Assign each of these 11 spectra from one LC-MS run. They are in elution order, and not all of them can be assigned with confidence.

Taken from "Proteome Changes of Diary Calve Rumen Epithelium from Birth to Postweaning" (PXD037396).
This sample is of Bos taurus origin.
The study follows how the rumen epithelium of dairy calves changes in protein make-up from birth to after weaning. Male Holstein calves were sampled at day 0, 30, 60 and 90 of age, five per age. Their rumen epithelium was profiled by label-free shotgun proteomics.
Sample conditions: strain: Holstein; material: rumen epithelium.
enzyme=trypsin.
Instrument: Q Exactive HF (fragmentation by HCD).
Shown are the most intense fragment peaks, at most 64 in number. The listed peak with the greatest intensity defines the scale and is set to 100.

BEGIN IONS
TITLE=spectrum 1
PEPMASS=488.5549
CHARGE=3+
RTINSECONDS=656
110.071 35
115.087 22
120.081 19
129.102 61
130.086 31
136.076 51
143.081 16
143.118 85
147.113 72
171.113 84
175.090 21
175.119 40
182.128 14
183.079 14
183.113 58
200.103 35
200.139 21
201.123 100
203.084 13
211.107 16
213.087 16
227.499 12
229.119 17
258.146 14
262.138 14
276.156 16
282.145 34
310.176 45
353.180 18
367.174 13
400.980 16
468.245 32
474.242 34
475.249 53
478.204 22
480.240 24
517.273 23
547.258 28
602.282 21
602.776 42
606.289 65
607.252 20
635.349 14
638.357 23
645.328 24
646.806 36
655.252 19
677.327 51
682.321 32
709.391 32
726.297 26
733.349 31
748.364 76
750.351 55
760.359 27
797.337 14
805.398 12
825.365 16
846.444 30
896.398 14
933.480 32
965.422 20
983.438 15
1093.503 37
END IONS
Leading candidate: HN[Deamidated]GPAEPDGAAEAAR, moderate, 80%
Measured neutral mass: 1462.643 Da
Peak assignments: 175.12: y1, 517.27: y5, 645.33: y7, 760.36: y8, 606.29: y13^2, 478.20: b5, 607.25: b6, 110.07: imm H

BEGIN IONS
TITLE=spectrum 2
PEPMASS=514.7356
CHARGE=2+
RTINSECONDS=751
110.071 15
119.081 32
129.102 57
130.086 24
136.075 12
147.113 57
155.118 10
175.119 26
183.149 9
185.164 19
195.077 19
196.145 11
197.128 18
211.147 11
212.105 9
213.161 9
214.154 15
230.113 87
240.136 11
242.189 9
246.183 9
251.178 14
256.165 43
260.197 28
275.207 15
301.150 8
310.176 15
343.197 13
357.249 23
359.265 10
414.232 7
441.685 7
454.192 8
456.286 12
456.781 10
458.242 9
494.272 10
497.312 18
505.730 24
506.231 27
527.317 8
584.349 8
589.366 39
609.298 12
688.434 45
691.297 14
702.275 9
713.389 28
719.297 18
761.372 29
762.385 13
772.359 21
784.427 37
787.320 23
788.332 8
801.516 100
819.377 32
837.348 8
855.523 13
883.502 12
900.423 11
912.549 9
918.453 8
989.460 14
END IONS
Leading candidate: QIDNPEYK with a sodium ion in place of a proton (+21.982 Da) (unlocalised), moderate, 75%
Measured neutral mass: 1027.457 Da
Peak assignments: 147.11: y1, 310.18: y2, 787.32: y6, 719.30: b6, 129.10: y1-H2O, 130.09: y1-NH3, 454.19: b4-NH3, 702.28: b6-NH3, 214.15: a2, 691.30: a6, 505.73: precursor-H2O^2, 136.08: imm Y, 506.23: precursor-H2O^2 13C

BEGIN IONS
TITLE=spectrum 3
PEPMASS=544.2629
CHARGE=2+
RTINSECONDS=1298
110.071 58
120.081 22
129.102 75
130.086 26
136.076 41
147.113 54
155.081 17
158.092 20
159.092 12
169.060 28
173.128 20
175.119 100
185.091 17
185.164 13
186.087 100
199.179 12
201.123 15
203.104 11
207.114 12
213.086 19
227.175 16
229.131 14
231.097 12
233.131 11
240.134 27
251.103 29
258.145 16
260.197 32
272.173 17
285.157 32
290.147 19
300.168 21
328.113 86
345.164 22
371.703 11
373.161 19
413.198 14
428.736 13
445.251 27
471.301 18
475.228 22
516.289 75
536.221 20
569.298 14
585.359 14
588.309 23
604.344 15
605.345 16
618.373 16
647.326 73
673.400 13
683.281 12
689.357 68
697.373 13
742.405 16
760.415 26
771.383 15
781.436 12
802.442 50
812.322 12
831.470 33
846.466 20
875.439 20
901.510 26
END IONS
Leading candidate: [Delta:H(2)C(2)]-EGDLMAAQAR, high, 90%
Calculated mass: 1086.5128 Da
Bond coverage: 6 of 9
Protein match: Prelamin-A/C (LMNA, A0AAA9SIS5)
Measured neutral mass: 1086.511 Da
Residues the ladder does not order: E1-G2, A7-A9
Peak assignments: 175.12: y1, 445.25: y4, 516.29: y5, 647.33: y6, 760.42: y7, 875.44: y8, 213.09: b2, 328.11: b3, 158.09: y1-NH3, 229.13: y2-NH3, 185.09: a2

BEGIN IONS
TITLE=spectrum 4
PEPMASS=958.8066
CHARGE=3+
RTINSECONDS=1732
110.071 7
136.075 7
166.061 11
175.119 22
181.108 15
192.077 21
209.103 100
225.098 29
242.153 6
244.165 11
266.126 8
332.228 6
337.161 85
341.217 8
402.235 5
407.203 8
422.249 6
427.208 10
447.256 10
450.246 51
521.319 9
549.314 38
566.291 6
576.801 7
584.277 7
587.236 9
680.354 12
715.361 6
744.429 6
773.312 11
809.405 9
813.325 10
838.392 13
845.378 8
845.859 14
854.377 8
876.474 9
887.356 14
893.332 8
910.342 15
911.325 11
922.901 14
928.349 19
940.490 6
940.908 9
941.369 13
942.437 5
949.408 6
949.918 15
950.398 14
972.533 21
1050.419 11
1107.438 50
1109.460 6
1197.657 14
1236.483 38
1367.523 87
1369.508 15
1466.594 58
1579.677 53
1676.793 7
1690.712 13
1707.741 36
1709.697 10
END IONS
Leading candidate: SHIDIIHGHAAFTC[Carbamidomethyl]DPQPTVEVN[Deamidated]GKK with an M+2 precursor, low, 50%
Measured neutral mass: 2873.398 Da (M+2 peak)
Peak assignments: 332.23: y3, 447.26: y4, 972.53: y9, 1197.66: y11, 225.10: b2, 566.29: b5, 576.80: b11^2, 838.39: b15^2, 942.44: b17-NH3^2, 110.07: imm H

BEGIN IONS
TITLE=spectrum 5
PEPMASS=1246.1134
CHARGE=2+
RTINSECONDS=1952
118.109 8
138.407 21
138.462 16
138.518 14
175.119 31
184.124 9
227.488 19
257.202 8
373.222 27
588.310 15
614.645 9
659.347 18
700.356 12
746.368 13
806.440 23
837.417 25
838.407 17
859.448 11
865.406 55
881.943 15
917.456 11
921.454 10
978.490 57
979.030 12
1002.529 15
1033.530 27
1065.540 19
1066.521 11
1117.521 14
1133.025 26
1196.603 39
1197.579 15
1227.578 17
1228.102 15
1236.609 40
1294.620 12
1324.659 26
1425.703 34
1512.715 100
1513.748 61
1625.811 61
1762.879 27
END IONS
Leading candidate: LLEGEDAHLSTQYSSSLASQPTR with an M+1 precursor, very high, 99%
Calculated mass: 2489.2034 Da
Bond coverage: 13 of 22
Protein match: IF rod domain-containing protein (KRT42, A0A3Q1LSG0)
Measured neutral mass: 2490.212 Da (M+1 peak)
Residues the ladder does not order: L1-D6, S16-L17, S19-Q20, P21-T22
Peak assignments: 175.12: y1, 373.22: y3, 588.31: y5, 659.35: y6, 859.45: y8, 1033.53: y10, 1196.60: y11, 1324.66: y12, 1425.70: y13, 1512.72: y14, 1625.81: y15, 1762.88: y16, 881.94: y16^2, 917.46: y17^2, 865.41: b8, 978.49: b9, 1065.54: b10, 1294.62: b12, 837.42: a8, 1236.61: precursor-H2O^2

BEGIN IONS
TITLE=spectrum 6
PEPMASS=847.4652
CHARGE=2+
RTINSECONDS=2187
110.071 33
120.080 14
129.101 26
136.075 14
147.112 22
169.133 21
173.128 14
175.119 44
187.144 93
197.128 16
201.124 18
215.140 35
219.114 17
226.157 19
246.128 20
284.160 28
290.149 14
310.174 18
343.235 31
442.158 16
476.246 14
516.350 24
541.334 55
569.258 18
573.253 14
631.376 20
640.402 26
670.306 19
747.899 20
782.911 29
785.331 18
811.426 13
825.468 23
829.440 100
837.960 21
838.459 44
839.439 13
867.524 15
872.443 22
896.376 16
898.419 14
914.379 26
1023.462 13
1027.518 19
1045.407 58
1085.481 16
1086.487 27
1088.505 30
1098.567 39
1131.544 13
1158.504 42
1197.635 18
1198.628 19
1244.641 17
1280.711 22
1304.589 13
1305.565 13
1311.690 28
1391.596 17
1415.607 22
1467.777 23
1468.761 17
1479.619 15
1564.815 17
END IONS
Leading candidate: KPGVNVASDWTIHLR with an M+1 precursor, very high, 99%
Calculated mass: 1691.9107 Da
Bond coverage: 8 of 14
Protein match: Neutral alpha-glucosidase AB (GANAB, F1N6Y1)
Measured neutral mass: 1692.916 Da (M+1 peak)
Residues the ladder does not order: G3-V4, S8-D9, W10-L14
Peak assignments: 175.12: y1, 825.47: y6, 1027.52: y8, 1098.57: y9, 1197.64: y10, 1311.69: y11, 1467.78: y13, 1564.82: y14, 782.91: y14^2, 226.16: b2, 837.96: precursor-H2O^2, 838.46: precursor-NH3^2, 110.07: imm H, 1198.63: y10 13C

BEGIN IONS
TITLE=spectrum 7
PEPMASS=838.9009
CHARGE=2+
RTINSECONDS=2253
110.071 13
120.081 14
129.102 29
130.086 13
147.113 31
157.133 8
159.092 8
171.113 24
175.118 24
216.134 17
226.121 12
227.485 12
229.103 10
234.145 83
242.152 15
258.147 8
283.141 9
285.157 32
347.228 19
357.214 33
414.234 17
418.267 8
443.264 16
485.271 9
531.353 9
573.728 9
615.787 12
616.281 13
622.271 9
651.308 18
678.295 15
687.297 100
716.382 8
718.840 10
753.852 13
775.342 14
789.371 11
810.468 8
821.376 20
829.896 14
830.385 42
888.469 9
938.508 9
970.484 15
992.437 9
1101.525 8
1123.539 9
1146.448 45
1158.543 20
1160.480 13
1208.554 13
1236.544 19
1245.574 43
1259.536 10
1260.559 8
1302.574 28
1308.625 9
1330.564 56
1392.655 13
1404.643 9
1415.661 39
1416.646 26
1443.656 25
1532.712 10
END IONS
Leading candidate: VANFSGMTGSGDLAISK with a sodium ion in place of a proton (+21.982 Da); the site is not settled, high, 90%
Measured neutral mass: 1675.787 Da
Peak assignments: 147.11: y1, 234.15: y2, 347.23: y3, 418.27: y4, 531.35: y5, 970.48: y10, 1101.53: y11, 1158.54: y12, 1245.57: y13, 1392.66: y14, 753.85: y15^2, 789.37: y16^2, 171.11: b2, 285.16: b3, 1146.45: b12, 1259.54: b13, 1330.56: b14, 1443.66: b15, 129.10: y1-H2O, 130.09: y1-NH3, 216.13: y2-H2O, 1302.57: a14, 1415.66: a15, 829.90: precursor-H2O^2, 830.39: precursor-NH3^2, 120.08: imm F

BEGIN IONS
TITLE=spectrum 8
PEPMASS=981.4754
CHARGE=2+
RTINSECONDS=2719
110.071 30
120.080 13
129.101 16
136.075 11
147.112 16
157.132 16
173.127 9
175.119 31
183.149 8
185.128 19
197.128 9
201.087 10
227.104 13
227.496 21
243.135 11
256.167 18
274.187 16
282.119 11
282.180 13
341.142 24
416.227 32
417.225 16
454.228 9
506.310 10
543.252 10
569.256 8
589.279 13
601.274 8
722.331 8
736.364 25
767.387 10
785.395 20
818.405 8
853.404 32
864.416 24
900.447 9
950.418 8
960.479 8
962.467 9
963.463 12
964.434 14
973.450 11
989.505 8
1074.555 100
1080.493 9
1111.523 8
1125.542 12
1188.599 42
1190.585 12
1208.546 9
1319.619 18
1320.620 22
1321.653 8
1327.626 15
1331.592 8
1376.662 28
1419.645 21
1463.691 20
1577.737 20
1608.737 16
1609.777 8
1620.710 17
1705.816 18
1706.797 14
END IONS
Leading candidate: ALAENSGMNPIQTMTEVR, very high, 99%
Calculated mass: 1960.9346 Da
Bond coverage: 12 of 17
Protein match: T-complex protein 1 subunit epsilon (CCT5, F1MWD3)
Measured neutral mass: 1960.936 Da
Cleavage: one end was not made by the enzyme
Residues the ladder does not order: A1-L2, G7-M8, P10-I11, M14-E16
Peak assignments: 175.12: y1, 274.19: y2, 736.36: y6, 864.42: y7, 1074.56: y9, 1188.60: y10, 1376.66: y12, 1463.69: y13, 1577.74: y14, 185.13: b2, 256.17: b3, 1327.63: b13, 960.48: y8-NH3, 569.26: b6-NH3, 157.13: a2, 201.09: int. AE

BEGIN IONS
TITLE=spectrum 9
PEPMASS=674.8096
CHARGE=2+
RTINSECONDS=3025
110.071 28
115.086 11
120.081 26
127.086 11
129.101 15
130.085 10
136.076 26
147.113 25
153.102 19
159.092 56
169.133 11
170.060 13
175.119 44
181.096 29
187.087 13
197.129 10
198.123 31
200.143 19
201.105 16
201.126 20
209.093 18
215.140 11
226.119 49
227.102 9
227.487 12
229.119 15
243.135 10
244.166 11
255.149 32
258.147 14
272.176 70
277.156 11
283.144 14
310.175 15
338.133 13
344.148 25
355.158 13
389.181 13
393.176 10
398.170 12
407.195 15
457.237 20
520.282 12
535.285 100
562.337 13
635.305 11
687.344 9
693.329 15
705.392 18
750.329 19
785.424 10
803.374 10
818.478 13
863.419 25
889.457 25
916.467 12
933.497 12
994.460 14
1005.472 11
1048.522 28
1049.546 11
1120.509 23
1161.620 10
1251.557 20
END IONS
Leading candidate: [Delta:H(2)C(2)]-QAEMLDDLMEK, high, 85%
Calculated mass: 1347.6050 Da
Bond coverage: 8 of 10
Protein match: Adenylate kinase 2, mitochondrial (AK2, P08166)
Measured neutral mass: 1347.605 Da
Residues the ladder does not order: Q1-A2, M9-E10
Peak assignments: 147.11: y1, 407.20: y3, 520.28: y4, 635.31: y5, 750.33: y6, 863.42: y7, 994.46: y8, 226.12: b2, 355.16: b3, 129.10: y1-H2O, 130.09: y1-NH3, 258.15: y2-H2O, 389.18: y3-H2O, 209.09: b2-NH3, 338.13: b3-NH3, 127.09: a1, 198.12: a2, 344.15: int. LDD

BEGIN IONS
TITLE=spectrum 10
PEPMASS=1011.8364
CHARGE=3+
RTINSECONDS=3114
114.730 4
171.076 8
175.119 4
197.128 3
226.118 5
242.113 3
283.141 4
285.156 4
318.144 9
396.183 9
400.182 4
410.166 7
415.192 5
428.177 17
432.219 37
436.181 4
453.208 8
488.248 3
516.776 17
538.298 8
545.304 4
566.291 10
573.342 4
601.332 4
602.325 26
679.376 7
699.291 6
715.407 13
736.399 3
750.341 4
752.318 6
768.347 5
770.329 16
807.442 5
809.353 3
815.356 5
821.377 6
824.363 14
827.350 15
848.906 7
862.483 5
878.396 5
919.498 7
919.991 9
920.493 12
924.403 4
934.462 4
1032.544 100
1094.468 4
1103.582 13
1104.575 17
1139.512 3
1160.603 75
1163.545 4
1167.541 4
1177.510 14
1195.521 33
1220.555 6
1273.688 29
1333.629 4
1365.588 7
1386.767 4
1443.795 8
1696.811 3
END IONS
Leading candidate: GPSGEP[Oxidation]GTAGPP[Oxidation]GTP[Oxidation]GPQGLLGAP[Oxidation]GFLGLP[Oxidation]GSR, moderate, 75%
Measured neutral mass: 3032.487 Da
Peak assignments: 175.12: y1, 432.22: y4, 545.30: y5, 602.33: y6, 715.41: y7, 862.48: y8, 919.50: y9, 1032.54: y10, 516.78: y10^2, 1103.58: y11, 1160.60: y12, 1273.69: y13, 1386.77: y14, 1443.80: y15, 919.99: y19^2, 242.11: b3, 428.18: b5, 699.29: b8, 770.33: b9, 827.35: b10, 924.40: b11, 1094.47: b13, 1195.52: b14, 1365.59: b16, 415.19: y4-NH3, 410.17: b5-H2O, 752.32: b9-H2O, 1177.51: b14-H2O, 400.18: a5, 171.08: int. P[Oxidation]G, 226.12: int. PQ, 283.14: int. GPQ, 318.14: int. P[Oxidation]GF, 453.21: int. P[Oxidation]GPQG, 488.25: int. P[Oxidation]GFLG, 566.29: int. P[Oxidation]GPQGL, 601.33: int. P[Oxidation]GFLGL, 920.49: y19^2 13C

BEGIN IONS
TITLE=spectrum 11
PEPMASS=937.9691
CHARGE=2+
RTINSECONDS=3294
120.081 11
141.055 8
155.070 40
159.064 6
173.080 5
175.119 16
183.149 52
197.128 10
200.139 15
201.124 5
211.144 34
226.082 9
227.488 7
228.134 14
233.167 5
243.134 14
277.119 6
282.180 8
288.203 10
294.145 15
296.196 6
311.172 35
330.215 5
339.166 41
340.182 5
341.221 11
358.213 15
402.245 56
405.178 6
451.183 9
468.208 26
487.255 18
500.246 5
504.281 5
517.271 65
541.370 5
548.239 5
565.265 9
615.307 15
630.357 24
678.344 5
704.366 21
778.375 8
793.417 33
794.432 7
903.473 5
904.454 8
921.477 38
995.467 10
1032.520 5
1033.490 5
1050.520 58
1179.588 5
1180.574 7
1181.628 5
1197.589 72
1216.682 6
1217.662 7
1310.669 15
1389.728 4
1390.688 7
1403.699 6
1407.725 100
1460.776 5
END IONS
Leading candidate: unassigned
Measured neutral mass: 1873.924 Da